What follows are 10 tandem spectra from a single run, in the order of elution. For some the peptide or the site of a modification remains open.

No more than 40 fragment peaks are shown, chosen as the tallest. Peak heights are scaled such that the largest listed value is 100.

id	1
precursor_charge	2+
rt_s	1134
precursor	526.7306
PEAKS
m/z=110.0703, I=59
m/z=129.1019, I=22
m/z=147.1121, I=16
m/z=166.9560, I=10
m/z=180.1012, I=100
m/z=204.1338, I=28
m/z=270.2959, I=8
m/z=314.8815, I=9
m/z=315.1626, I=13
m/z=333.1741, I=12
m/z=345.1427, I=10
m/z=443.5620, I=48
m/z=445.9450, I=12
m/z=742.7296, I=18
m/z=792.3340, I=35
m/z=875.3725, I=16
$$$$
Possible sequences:
1. IM(ox)DAASDEGK (prob. 0.90)
Theoretical neutral mass: 1051.4492 Da | Intensity explained: 37% | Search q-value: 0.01 | Measured neutral mass: 1051.447 Da
Peaks accounted for: y1+ = 147.1121, y2+ = 204.1338, y3+ = 333.1741, y8+ = 792.3340, y1-H2O+ = 129.1019, y3-H2O+ = 315.1626, y9-CH4SO+ = 875.3725, internal DAAS = 345.1427

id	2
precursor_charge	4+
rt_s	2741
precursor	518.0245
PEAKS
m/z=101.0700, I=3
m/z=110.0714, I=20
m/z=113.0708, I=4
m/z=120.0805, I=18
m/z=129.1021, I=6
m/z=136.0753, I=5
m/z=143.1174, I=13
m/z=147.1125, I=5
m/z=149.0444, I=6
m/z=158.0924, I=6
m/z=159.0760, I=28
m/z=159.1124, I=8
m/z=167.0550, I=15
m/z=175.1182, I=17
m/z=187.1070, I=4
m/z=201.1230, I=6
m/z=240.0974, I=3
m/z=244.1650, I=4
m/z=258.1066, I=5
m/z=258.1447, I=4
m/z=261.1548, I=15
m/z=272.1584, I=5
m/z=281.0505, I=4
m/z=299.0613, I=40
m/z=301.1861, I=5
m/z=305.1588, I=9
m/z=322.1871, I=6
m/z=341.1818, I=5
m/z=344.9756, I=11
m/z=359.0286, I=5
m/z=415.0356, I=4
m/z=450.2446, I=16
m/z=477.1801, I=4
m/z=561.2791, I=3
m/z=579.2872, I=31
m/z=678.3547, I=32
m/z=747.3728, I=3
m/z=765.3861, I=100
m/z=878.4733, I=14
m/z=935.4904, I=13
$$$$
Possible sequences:
1. TGIFTDREQLHNVSGLGPK (prob. 0.90)
Theoretical neutral mass: 2068.0702 Da | Intensity explained: 19% | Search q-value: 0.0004 | Measured neutral mass: 2068.069 Da
Peaks accounted for: y1+ = 147.1125, y2+ = 244.1650, y3+ = 301.1861, b2+ = 159.0760, b3+ = 272.1584, y1-H2O+ = 129.1021, b13-H2O++ = 747.3728, imm(Q) = 101.0700, imm(H) = 110.0714, imm(F) = 120.0805
Probably co-isolated: TGLSVEQFR [z=2] - y1+ = 175.1182, y2+ = 322.1871, y3+ = 450.2446, y4+ = 579.2872, y5+ = 678.3547, y6+ = 765.3861, y7+ = 878.4733, y8+ = 935.4904

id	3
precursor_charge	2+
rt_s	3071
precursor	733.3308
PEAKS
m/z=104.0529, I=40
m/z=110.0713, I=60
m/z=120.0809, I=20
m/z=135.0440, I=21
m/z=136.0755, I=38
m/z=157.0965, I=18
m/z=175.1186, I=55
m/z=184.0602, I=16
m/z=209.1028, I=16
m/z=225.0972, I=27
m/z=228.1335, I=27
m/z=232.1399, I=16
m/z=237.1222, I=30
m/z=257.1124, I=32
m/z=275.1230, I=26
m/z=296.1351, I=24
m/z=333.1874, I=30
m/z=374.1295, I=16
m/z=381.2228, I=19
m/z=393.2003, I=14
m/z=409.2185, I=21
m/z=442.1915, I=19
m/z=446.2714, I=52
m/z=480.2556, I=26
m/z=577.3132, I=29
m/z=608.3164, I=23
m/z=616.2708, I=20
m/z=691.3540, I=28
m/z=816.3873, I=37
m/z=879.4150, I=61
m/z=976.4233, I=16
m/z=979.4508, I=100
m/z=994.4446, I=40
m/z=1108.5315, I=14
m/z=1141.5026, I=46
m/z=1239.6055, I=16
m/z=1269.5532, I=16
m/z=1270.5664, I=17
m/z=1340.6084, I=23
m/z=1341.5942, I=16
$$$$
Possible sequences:
1. SGDNIYTVYYDR (prob. 0.90)
Theoretical neutral mass: 1464.6521 Da | Intensity explained: 23% | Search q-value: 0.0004 | Measured neutral mass: 1464.647 Da
Peaks accounted for: y1+ = 175.1186, y4+ = 616.2708, y6+ = 816.3873, y7+ = 979.4508, b4+ = 374.1295, imm(Y) = 136.0755

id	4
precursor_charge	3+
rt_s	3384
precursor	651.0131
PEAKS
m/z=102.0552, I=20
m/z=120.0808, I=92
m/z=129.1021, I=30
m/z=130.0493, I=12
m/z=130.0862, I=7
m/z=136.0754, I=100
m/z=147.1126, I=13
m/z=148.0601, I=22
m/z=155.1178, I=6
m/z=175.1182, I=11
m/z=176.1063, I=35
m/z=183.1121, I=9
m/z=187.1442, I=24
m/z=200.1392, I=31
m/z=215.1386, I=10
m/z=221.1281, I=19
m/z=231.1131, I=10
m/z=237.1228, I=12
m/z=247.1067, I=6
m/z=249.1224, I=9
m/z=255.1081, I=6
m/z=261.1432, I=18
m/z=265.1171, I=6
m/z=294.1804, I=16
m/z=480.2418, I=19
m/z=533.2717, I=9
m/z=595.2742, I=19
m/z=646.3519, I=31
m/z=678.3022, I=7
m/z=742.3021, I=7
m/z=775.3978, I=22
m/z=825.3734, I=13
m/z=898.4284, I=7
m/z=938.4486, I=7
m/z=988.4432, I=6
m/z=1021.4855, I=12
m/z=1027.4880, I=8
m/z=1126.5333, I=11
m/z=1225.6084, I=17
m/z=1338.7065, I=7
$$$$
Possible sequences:
1. NLGNTLIVVEHDEQTLR (prob. 0.90)
Theoretical neutral mass: 1950.0171 Da | Intensity explained: 20% | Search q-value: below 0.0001 | Measured neutral mass: 1950.017 Da
Peaks accounted for: y1+ = 175.1182, y5+ = 646.3519, y7+ = 898.4284, y8+ = 1027.4880, y9+ = 1126.5333, y10+ = 1225.6084, y11+ = 1338.7065, a2+ = 200.1392, imm(E) = 102.0552

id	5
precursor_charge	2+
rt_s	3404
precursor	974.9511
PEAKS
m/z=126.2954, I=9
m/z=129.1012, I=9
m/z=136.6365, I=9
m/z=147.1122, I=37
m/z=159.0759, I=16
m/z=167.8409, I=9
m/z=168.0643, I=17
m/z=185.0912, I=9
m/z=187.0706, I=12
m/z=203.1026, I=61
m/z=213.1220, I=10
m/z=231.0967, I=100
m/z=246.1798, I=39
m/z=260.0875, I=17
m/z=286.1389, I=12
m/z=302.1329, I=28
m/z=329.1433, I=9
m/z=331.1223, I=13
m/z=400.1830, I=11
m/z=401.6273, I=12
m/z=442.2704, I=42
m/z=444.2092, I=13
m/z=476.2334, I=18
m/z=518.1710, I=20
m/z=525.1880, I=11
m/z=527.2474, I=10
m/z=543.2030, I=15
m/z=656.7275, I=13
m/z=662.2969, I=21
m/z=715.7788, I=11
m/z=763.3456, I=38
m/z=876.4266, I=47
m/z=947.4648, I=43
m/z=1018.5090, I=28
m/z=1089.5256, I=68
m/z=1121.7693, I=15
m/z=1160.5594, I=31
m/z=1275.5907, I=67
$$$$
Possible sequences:
1. TEASDGIDAAAALTGEDDVK (prob. 0.99)
Theoretical neutral mass: 1947.8909 Da | Intensity explained: 66% | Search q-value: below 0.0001 | Measured neutral mass: 1947.888 Da
Peaks accounted for: y1+ = 147.1122, y2+ = 246.1798, y4+ = 476.2334, y6+ = 662.2969, y7+ = 763.3456, y8+ = 876.4266, y9+ = 947.4648, y10+ = 1018.5090, y13+ = 1275.5907, b2+ = 231.0967, b3+ = 302.1329, y1-H2O+ = 129.1012, b6-H2O+ = 543.2030, a2+ = 203.1026, internal AS = 159.0759, internal DA = 187.0706, internal SDG = 260.0875, internal DGI = 286.1389, internal DAAA = 329.1433, internal ASDG = 331.1223

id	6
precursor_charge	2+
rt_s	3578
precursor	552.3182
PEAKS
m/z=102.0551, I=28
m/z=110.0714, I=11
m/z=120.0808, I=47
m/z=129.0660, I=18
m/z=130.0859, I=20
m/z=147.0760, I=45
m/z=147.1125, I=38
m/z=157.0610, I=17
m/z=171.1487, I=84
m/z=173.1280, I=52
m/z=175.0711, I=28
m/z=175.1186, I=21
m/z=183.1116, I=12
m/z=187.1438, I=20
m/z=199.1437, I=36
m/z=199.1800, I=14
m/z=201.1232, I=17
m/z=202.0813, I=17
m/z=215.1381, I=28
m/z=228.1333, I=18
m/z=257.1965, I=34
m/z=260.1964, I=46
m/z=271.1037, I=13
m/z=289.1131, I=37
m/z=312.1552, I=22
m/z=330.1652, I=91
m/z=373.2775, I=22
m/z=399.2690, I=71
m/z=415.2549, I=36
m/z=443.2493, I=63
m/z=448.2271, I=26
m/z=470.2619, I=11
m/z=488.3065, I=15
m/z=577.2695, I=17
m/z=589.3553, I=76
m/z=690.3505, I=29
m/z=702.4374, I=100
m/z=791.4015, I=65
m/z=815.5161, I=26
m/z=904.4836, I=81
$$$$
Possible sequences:
1. SSNIITDIIK (prob. 0.99)
Theoretical neutral mass: 1102.6234 Da | Intensity explained: 45% | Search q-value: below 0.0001 | Measured neutral mass: 1102.622 Da
Peaks accounted for: y1+ = 147.1125, y2+ = 260.1964, y3+ = 373.2775, y4+ = 488.3065, y5+ = 589.3553, y6+ = 702.4374, y7+ = 815.5161, b2+ = 175.0711, b3+ = 289.1131, y1-NH3+ = 130.0859, b2-H2O+ = 157.0610, b3-H2O+ = 271.1037, a2+ = 147.0760, internal ITD-H2O = 312.1552, internal ITD = 330.1652, internal IITD = 443.2493

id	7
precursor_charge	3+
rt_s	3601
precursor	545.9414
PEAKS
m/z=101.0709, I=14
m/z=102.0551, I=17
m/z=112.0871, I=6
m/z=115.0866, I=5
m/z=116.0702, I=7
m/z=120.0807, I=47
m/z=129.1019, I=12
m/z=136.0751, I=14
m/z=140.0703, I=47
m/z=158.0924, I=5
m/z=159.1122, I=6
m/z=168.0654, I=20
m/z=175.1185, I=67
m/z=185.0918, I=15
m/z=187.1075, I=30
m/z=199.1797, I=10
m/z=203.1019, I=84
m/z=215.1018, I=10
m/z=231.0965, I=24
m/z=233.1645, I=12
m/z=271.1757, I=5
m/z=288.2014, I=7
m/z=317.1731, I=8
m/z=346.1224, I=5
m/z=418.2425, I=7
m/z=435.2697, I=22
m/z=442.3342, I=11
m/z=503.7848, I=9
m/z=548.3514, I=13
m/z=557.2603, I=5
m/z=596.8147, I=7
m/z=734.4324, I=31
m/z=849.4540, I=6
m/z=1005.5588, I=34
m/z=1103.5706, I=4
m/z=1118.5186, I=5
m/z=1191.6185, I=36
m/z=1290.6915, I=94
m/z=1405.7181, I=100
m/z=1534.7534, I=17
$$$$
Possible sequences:
1. TEDVADRDWIFIR (prob. 0.99)
Theoretical neutral mass: 1634.8053 Da | Intensity explained: 76% | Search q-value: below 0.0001 | Measured neutral mass: 1634.802 Da
Peaks accounted for: y1+ = 175.1185, y2+ = 288.2014, y3+ = 435.2697, y4+ = 548.3514, y5+ = 734.4324, y6+ = 849.4540, y7+ = 1005.5588, y9+ = 1191.6185, y10+ = 1290.6915, y11+ = 1405.7181, y12+ = 1534.7534, b2+ = 231.0965, b3+ = 346.1224, y1-NH3+ = 158.0924, y2-NH3+ = 271.1757, y3-NH3+ = 418.2425, y8-NH3+ = 1103.5706, a2+ = 203.1019, internal DV-CO = 187.1075, internal DV = 215.1018, imm(E) = 102.0551, imm(R-NH3) = 112.0871, imm(F) = 120.0807

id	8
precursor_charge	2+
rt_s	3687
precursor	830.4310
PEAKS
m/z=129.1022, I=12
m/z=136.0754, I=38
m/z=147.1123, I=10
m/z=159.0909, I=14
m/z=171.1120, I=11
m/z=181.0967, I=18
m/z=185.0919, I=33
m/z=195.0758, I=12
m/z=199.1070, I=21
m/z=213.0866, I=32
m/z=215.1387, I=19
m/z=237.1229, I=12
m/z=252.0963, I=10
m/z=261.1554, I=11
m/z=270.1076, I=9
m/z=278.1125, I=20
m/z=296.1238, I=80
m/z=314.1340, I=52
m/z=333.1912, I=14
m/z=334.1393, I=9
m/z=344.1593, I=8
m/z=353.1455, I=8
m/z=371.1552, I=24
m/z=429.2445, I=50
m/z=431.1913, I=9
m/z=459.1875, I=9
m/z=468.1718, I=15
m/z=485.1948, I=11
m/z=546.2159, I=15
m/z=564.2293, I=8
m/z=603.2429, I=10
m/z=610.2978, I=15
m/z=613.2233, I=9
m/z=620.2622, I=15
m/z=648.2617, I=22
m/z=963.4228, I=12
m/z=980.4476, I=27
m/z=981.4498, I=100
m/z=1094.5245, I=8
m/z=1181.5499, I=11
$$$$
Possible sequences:
1. EIASELQAEFIPANK (prob. 0.60)
2. other (prob. 0.40)
Measured neutral mass: 1658.847 Da
Peaks accounted for: y1+ = 147.1123, y2+ = 261.1554, y4+ = 429.2445, y1-H2O+ = 129.1022, a2+ = 215.1387
Probably co-isolated: DPTYSLPGTDNYWK [z=2] - b2+ = 213.0866, b3+ = 314.1340, y2+ = 333.1912, b5+ = 564.2293, y4+ = 610.2978, y8+ = 980.4476

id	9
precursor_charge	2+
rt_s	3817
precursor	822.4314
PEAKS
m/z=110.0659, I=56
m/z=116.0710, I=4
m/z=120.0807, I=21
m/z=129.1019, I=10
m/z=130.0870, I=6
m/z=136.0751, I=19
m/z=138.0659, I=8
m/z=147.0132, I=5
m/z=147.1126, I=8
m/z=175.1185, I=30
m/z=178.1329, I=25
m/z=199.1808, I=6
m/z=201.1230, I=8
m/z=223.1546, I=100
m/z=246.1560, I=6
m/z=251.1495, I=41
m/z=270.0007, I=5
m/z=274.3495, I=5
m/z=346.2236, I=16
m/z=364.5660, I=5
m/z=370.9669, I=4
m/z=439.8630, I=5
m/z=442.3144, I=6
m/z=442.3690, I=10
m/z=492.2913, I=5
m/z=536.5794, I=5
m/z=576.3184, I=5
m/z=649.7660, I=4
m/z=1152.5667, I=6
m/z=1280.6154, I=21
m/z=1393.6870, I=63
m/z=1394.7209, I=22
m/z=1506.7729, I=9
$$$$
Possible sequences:
1. HILGAILFEQTMDR (prob. 0.90)
Theoretical neutral mass: 1642.8501 Da | Intensity explained: 44% | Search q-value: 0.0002 | Measured neutral mass: 1642.848 Da
Peaks accounted for: y1+ = 175.1185, y9+ = 1152.5667, y11+ = 1280.6154, b2+ = 251.1495, b5+ = 492.2913, b3-H2O+ = 346.2236, a2+ = 223.1546, imm(F) = 120.0807

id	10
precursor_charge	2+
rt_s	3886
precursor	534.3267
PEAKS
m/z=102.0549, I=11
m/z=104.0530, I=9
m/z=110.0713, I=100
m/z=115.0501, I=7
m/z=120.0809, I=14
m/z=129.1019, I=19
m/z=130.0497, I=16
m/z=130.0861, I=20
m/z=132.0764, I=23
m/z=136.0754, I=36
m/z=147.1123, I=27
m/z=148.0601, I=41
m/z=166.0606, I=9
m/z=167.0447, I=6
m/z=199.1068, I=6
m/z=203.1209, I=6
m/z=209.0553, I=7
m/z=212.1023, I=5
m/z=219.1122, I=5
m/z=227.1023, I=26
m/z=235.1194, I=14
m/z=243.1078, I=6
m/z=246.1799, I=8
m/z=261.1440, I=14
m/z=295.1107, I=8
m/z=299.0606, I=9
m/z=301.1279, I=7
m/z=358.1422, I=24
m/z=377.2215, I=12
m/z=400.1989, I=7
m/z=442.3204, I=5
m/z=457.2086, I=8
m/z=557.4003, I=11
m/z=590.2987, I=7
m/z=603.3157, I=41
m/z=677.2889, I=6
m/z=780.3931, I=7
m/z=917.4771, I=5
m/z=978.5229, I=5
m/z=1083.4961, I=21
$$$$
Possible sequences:
1. NPAEVLALLK (prob. 0.90)
Theoretical neutral mass: 1066.6386 Da | Intensity explained: 15% | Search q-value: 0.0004 | Measured neutral mass: 1066.639 Da
Peaks accounted for: y1+ = 147.1123, y5+ = 557.4003, b2+ = 212.1023, y1-H2O+ = 129.1019, y1-NH3+ = 130.0861, imm(E) = 102.0549

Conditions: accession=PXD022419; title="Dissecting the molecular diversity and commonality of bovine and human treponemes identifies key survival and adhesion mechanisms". The sample: material: cell pellet. Proteins were proteolysed with trypsin. Spectra from Q Exactive.